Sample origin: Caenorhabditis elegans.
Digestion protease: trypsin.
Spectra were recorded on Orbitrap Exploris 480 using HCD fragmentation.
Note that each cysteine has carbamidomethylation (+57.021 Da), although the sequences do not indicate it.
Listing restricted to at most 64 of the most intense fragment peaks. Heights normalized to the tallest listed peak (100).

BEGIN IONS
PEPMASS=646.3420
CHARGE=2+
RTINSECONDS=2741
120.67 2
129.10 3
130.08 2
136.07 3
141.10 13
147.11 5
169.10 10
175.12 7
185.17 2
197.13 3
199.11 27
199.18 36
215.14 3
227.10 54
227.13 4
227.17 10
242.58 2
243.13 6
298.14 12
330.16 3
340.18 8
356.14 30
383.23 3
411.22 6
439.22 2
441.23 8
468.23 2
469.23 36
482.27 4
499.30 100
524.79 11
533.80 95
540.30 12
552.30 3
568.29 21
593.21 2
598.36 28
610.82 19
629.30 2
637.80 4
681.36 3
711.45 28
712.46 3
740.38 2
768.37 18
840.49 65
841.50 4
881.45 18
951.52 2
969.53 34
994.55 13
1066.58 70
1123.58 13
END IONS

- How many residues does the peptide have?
  Number of residues: 11.

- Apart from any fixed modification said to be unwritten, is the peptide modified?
  No, none to report.

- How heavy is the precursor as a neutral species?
  1290.669 Da. Working: subtract the proton mass 1.00728 from the m/z, then multiply by 2.

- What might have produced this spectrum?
  APELISELYEK, 99%

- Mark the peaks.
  {"129.10": "y1-H2O", "130.08": "y1-NH3", "136.07": "Imm-Y", "141.10": "a2", "147.11": "y1", "169.10": "b2", "298.14": "b3", "383.23": "a4", "411.22": "b4", "439.22": "y3", "441.23": "y7++", "552.30": "y4", "610.82": "y10++", "681.36": "y5", "740.38": "b7", "768.37": "y6", "881.45": "y7", "994.55": "y8", "1123.58": "y9"}

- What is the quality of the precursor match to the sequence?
  Theoretical m/z 646.3426; mass error -1.0 ppm.

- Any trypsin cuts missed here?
  Missed sites: 0.

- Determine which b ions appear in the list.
  b2, b3, b4 and b7.